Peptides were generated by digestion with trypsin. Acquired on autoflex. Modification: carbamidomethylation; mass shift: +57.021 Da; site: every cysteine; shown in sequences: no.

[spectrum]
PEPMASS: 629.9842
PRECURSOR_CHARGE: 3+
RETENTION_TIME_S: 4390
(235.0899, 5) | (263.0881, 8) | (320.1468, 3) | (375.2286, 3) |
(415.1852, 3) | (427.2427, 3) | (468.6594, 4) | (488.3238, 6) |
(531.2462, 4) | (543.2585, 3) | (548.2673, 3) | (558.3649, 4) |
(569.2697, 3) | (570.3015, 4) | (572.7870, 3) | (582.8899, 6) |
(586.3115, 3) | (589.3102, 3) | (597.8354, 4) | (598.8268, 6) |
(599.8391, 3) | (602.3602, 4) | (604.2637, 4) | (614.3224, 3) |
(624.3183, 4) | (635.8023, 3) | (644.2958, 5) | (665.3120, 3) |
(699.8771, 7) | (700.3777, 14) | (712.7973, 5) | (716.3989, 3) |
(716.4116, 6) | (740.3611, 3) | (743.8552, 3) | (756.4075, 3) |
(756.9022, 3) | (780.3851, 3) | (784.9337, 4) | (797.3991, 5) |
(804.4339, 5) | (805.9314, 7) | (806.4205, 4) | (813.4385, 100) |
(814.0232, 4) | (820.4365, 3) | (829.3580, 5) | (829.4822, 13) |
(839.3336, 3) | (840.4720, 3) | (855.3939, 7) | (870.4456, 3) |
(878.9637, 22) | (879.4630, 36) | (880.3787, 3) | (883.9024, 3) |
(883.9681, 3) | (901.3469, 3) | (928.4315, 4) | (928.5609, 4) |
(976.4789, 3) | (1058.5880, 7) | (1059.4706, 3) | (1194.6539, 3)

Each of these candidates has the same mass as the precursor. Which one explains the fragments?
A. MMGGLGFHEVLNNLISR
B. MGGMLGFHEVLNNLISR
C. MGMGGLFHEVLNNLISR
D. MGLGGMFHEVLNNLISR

A (MMGGLGFHEVLNNLISR). Count of matched b and y ions: 15 for A, 12 for B, 12 for C and 10 for D.

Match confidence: 99%
Fragment assignments: y3+ at 375.2286, y4+ at 488.3238, y5+ at 602.3602, y6+ at 716.3989, y7+ at 829.4822, y8+ at 928.5609, y10+ at 1194.6539, y10++ at 597.8354, y12++ at 699.8771, y13++ at 756.4075, y14++ at 784.9337, y15++ at 813.4385, y16++ at 878.9637, y16+++ at 586.3115, b2+ at 263.0881, b10+ at 1059.4706, y10-NH3++ at 589.3102, y15-H2O++ at 804.4339, y16-NH3++ at 870.4456, a2+ at 235.0899, parent-NH3+++ at 624.3183, y13++ isotope at 756.9022, y16++ isotope at 879.4630